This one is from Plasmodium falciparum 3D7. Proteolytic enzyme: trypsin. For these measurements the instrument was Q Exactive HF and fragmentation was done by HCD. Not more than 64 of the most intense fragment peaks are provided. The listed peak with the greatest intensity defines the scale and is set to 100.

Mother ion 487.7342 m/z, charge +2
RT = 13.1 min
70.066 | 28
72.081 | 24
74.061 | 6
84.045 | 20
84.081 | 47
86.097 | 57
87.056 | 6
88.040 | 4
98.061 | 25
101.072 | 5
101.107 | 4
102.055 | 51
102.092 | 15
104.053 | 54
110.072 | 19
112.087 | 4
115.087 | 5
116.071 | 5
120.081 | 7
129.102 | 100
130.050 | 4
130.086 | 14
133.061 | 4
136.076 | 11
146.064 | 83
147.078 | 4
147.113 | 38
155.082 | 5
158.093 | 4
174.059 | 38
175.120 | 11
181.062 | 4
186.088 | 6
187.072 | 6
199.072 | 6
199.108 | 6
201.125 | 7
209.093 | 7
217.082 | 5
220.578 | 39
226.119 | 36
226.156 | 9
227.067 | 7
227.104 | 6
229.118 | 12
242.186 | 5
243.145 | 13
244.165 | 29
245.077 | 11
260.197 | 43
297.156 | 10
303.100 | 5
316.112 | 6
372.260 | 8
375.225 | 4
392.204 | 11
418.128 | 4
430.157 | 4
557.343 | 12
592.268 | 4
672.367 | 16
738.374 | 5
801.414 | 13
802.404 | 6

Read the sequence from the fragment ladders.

Precursor neutral mass is 973.454 Da (m/z 487.7342, charge state 2+).

y series, read from the C-terminus, beginning at water plus a proton (19.018):
y1 147.113: +128.095 = K
y2 244.165: +97.052 = P
y3 372.260: +128.095 = K
y5 557.343: +185.083 = a gap, perhaps A + N, or G + Q
y6 672.367: +115.024 = D
y7 801.414: +129.047 = E
Final y -> MH+: 173.05 = M with the terminal +42.01

b series from the N-terminal end, starting value H+ (1.007):
b1 174.059: +173.052 = M with the terminal +42.01
b2 303.100: +129.041 = E
b3 418.128: +115.028 = D

From these steps alone: (+42.01)-MED{185.083}KPK.

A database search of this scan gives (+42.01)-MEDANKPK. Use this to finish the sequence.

185.083: AN, 185.080 by calculation
Its calculated mass is 973.454 Da, and the precursor gives 973.454.

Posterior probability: 0.99
Assignments:
147.113 → y1
244.165 → y2
372.260 → y3
557.343 → y5
672.367 → y6
801.414 → y7
174.059 → b1
303.100 → b2
418.128 → b3
129.102 → y1-H2O
130.086 → y1-NH3
226.156 → y2-H2O
392.204 → y7-H2O(2+)
146.064 → a1
316.112 → int EDA
430.157 → int EDAN
70.066 → immonium P
84.045 → immonium E-H2O
84.081 → immonium K-NH3
87.056 → immonium N
88.040 → immonium D
101.107 → immonium K
102.055 → immonium E
104.053 → immonium M